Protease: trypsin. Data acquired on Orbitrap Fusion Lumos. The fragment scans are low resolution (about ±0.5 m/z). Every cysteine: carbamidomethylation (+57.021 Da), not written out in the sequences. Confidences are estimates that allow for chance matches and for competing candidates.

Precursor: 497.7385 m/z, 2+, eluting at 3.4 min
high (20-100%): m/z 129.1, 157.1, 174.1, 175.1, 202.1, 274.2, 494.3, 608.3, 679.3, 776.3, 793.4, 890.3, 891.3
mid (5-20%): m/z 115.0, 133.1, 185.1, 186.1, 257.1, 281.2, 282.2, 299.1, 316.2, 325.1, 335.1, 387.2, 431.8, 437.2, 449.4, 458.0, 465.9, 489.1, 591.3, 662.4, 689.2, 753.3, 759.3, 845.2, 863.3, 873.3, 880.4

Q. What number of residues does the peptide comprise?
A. 9 residues in total.

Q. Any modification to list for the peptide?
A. No reportable modification.

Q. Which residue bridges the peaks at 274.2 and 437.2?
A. Difference 163.0, in line with tyrosine (Y) (residue mass 163.1).

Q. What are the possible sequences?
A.
1. NSNANGYVR (firm, 99%)

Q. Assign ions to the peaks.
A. 793.4 y7+, 679.3 y6+, 608.3 y5+, 494.3 y4+, 202.1 b2+, 174.1 a2+, 175.1 y1+, 274.2 y2+, 157.1 y1-H2O+, 776.3 y7-NH3+, 880.4 y8+, 437.2 y3+, 591.3 y5-NH3+, 299.1 b3-NH3+, 185.1 b2-NH3+, 257.1 y2-NH3+, 662.4 y6-NH3+, 863.3 y8-NH3+, 387.2 b4+, 316.2 b3+, 431.8 y8-H2O++

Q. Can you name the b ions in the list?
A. b2, b3 and b4.